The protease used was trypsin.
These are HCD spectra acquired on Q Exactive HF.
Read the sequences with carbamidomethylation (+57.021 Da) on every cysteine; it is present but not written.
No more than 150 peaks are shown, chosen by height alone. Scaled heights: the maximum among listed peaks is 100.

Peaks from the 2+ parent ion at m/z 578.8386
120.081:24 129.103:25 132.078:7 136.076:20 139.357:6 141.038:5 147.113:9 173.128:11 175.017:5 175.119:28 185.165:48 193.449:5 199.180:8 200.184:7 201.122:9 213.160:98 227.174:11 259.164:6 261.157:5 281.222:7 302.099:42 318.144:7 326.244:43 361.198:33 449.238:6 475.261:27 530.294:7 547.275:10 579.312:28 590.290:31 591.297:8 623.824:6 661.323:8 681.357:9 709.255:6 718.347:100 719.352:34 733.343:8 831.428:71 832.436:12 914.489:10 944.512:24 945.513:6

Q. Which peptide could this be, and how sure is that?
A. VLILGAN[+0.9840]GATAR
Probability: 99%

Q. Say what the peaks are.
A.
175.119: y1
185.165: a2
199.180: internal-LI-CO
213.160: b2
227.174: internal-LI
326.244: b3
475.261: y5
590.290: y6
591.297: y6 M+1
661.323: y7
718.347: y8
719.352: y8 M+1
831.428: y9
832.436: y9 M+1
944.512: y10
945.513: y10 M+1

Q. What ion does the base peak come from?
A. What appears at m/z 718.347 is y8, namely the last 8 residues (GANGATAR), charge 1+.

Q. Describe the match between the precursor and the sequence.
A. The error is +1.3 ppm, given a calculated m/z of 578.8379.

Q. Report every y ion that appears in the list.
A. y1, y5, y6, y7, y8, y9 and y10.

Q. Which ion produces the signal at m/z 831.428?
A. Ion y9 is the peak at m/z 831.428: the last 9 residues (LGANGATAR), charge 1+.